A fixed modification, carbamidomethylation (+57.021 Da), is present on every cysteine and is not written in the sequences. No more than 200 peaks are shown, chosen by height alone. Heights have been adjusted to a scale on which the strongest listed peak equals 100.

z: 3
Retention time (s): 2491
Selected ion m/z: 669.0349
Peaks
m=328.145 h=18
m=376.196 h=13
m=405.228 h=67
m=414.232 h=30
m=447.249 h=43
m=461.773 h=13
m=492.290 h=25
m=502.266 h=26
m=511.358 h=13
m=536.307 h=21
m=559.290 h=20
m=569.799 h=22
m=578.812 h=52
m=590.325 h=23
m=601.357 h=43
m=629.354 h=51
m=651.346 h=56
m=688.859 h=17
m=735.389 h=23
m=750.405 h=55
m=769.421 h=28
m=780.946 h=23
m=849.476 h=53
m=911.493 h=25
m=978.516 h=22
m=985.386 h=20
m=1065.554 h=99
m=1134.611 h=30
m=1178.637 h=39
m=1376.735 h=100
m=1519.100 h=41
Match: LAVHAHPTLSEVVDELFK, 99%
PTMs: none
Calculated mass: 2004.0680 Da
Mass error: +7.4 ppm
Bonds covered: 9 of 17
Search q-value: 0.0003
Precursor neutral mass: 2004.083 Da
Order not shown by the fragments: L1-A5, P7-T8, E15-K18
Fragment matches: [(1376.735, "y12"), (1065.554, "y9"), (405.228, "b8-H2O 2+"), (651.346, "y5"), (750.405, "y6"), (849.476, "y7"), (578.812, "b11 2+"), (629.354, "b6"), (601.357, "a6"), (1178.637, "y10"), (414.232, "b8 2+"), (492.290, "b5"), (735.389, "b14 2+"), (978.516, "y8"), (569.799, "b11-H2O 2+"), (536.307, "y4"), (461.773, "b9-H2O 2+")]

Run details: The biological material was derived from Arabidopsis thaliana. Experimental condition: material: rosette leaf, StrepTactin affinity eluate. enzyme=trypsin. Data were collected on Q Exactive.